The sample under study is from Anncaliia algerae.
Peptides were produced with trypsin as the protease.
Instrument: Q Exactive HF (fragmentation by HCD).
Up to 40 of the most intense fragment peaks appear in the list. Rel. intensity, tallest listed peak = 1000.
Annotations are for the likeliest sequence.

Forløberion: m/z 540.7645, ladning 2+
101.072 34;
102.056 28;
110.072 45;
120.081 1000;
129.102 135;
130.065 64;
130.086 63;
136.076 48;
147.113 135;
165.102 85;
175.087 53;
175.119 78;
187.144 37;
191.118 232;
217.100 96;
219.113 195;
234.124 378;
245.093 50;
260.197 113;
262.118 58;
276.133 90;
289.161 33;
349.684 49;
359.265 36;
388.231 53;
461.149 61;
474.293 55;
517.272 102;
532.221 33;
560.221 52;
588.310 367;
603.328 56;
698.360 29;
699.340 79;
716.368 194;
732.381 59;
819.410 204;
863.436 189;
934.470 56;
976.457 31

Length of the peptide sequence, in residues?
9 residues.

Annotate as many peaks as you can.
147.113 = y1 +K; 260.197 = y2 +L; 359.265 = y3 +V; 474.293 = y4 +D; 732.381 = y6 +EE; 819.410 = y7 +S; 262.118 = b2 +NF; 129.102 = y1-H2O; 130.086 = y1-NH3; 245.093 = b2-NH3; 234.124 = a2; 461.149 = internal-SEED; 102.056 = immonium E; 120.081 = immonium F

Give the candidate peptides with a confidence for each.
NFSEEDVLK (confidence 99%)

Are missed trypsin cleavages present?
None.

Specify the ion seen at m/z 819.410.
m/z 819.410 corresponds to y7, i.e. the last 7 residues (SEEDVLK), charge 1+.

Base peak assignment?
Peak m/z 120.081 -> immonium F: the immonium ion of phenylalanine.

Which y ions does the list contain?
y1, y2, y3, y4, y6 and y7.